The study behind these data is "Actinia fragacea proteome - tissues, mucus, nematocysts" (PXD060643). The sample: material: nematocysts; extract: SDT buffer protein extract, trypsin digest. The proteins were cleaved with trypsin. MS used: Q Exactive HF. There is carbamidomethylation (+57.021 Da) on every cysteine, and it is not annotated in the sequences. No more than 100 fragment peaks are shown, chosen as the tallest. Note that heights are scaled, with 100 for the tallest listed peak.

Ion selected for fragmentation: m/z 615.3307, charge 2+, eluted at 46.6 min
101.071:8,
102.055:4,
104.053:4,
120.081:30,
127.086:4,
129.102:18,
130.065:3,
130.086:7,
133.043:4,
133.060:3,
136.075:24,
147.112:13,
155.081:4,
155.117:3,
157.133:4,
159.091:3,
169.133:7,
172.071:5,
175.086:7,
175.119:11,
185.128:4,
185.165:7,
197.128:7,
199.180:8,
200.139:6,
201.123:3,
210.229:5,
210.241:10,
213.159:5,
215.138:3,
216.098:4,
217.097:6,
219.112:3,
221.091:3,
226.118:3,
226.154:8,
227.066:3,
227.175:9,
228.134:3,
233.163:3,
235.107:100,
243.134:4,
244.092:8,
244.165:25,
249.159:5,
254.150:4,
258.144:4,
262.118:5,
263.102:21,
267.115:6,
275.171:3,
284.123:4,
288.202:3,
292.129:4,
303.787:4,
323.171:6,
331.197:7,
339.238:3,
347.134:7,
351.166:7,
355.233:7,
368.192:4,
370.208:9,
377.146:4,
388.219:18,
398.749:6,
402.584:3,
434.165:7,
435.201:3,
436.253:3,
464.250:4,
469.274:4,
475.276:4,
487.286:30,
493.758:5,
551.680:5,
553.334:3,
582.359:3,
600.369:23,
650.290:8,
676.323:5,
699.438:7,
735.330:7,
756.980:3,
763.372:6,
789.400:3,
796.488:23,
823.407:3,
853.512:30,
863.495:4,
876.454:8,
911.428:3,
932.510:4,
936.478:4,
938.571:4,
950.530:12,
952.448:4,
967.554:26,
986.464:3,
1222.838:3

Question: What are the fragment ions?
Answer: 120.081 immonium F | 127.086 internal GP-28 | 129.102 y1-18 | 130.086 y1-17 | 147.112 y1 | 155.081 internal GP | 169.133 internal PV-28 | 172.071 internal NG | 185.165 internal VI-28 | 197.128 internal PV | 213.159 internal VI | 226.154 y2-18 | 235.107 a2 | 244.165 y2 | 254.150 internal GPV | 262.118 internal FN | 263.102 b2 | 331.197 y3 | 368.192 internal NGPV | 370.208 y4-18 | 377.146 b3 | 388.219 y4 | 398.749 y8^2 | 434.165 b4 | 469.274 y5-18 | 475.276 y10-18^2 | 487.286 y5 | 553.334 internal PVIVGS | 582.359 y6-18 | 600.369 y6 | 699.438 y7 | 796.488 y8 | 853.512 y9 | 950.530 y10-17 | 967.554 y10

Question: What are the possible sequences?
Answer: DFNGPVIVGSPK
Confidence in the match: confident, 99%

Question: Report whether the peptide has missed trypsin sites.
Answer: Missed cleavages: none.

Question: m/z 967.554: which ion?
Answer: Assignment for m/z 967.554: y10, i.e. the last 10 residues (NGPVIVGSPK), charge 1+.

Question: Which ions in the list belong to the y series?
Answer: y1, y2, y3, y4, y5, y6, y7, y8, y9 and y10.